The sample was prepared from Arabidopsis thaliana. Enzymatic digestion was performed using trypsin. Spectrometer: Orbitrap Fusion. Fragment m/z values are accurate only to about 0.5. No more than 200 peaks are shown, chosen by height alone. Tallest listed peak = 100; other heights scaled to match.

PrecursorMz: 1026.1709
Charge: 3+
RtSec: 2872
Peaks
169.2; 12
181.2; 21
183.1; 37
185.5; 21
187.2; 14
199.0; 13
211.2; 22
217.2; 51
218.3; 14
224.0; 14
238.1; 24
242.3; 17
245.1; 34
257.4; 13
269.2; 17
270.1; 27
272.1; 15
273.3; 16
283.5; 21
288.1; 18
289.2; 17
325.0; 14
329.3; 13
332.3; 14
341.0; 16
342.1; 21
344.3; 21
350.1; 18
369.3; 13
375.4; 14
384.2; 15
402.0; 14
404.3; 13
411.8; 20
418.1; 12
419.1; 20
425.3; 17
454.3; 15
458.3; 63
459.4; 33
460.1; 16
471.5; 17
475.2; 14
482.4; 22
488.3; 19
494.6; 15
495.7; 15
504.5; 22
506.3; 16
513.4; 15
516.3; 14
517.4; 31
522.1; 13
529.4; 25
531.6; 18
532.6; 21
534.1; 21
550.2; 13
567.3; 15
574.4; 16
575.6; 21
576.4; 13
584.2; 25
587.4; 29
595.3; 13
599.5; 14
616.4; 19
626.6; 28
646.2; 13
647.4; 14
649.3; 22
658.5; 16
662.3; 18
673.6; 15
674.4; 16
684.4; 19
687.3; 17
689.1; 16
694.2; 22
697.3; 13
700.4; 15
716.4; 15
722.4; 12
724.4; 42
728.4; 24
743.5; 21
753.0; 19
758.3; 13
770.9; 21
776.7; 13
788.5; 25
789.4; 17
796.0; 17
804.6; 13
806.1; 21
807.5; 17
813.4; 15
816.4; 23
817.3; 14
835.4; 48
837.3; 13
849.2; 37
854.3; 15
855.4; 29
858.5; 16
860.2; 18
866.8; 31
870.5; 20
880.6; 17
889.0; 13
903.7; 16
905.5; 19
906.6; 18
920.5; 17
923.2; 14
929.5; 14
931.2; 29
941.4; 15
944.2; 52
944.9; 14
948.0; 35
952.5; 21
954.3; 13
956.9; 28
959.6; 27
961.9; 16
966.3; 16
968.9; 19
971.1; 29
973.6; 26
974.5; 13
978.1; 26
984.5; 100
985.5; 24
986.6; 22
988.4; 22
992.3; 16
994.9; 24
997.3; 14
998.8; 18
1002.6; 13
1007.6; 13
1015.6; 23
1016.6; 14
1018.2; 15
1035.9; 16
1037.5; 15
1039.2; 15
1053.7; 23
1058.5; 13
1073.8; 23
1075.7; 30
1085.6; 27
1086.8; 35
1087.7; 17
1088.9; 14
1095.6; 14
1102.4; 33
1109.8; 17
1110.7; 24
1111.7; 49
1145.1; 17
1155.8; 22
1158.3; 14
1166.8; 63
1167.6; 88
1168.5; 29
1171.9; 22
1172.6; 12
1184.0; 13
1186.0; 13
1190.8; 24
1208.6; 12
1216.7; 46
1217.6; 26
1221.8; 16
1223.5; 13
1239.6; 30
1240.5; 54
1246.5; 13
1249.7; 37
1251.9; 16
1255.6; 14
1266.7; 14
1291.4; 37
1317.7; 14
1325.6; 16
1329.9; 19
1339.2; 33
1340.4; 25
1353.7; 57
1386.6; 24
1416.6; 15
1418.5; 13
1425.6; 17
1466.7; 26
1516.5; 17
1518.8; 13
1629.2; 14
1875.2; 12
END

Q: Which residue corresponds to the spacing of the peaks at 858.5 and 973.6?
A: Measured gap 115.1 versus residue mass 115.0: a match to aspartate (D).

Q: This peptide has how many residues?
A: Length: 29 residues.

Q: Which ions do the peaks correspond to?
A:
ion	m/z
y22^2	1166.8
y4	458.3
b2	217.2
y12	1249.7
y11	1086.8
y16^2	866.8
b9	973.6
y5	529.4
y8	788.5
y10	1015.6
y6	616.4
b3	288.1
y11 13C	1087.7
b21^2	1145.1
y7	687.3
b8	858.5
b4-H2O	384.2
y10 13C	1016.6
b6	646.2
b9 13C	974.5

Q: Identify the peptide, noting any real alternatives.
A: ESANPFVLDDEGATLMHYAVQTASAPTIK
P(correct): 99%
Also possible: none